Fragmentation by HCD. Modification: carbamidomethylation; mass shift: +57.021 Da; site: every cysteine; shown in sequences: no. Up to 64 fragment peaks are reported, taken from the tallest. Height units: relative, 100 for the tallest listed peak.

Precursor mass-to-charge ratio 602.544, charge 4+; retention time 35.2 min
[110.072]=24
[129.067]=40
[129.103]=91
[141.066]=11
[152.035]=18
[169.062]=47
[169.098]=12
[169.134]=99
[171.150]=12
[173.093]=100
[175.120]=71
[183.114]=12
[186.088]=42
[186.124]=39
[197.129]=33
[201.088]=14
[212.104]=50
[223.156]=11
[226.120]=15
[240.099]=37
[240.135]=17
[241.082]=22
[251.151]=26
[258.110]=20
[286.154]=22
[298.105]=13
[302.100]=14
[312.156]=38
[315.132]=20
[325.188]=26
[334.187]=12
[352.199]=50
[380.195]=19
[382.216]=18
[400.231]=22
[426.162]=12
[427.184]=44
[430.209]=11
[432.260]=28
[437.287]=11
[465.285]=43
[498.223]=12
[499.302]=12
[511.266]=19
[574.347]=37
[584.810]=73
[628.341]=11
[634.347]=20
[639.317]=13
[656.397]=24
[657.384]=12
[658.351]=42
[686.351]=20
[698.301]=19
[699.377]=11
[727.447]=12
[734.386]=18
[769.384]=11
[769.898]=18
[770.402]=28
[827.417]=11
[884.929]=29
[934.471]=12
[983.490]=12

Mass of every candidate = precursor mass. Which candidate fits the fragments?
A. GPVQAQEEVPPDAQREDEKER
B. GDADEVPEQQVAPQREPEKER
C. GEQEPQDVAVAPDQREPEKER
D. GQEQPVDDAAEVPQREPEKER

D; GQEQPVDDAAEVPQREPEKER. Compare the matched b and y ions: 2 for A, 4 for B, 4 for C and 13 for D.

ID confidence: 99%
Identified fragments: 175.120 [y1 +R], 432.260 [y3 +KE], 658.351 [y5 +PE], 584.810 [y9^2], 634.347 [y10^2 +V], 734.386 [y12^2 +AE], 769.898 [y13^2 +A], 827.417 [y14^2 +D], 884.929 [y15^2 +D], 934.471 [y16^2 +V], 186.088 [b2 +GQ], 315.132 [b3 +E], 639.317 [b6 +QPV], 286.154 [y2-18], 769.384 [y6-18], 169.062 [b2-17], 298.105 [b3-17], 426.162 [b4-17], 258.110 [internal-DAA], 302.100 [internal-DDA], 312.156 [internal-PVD], 325.188 [internal-QPV], 427.184 [internal-PVDD], 498.223 [internal-PVDDA], 511.266 [internal-PQRE], 770.402 [y13^2 M+1]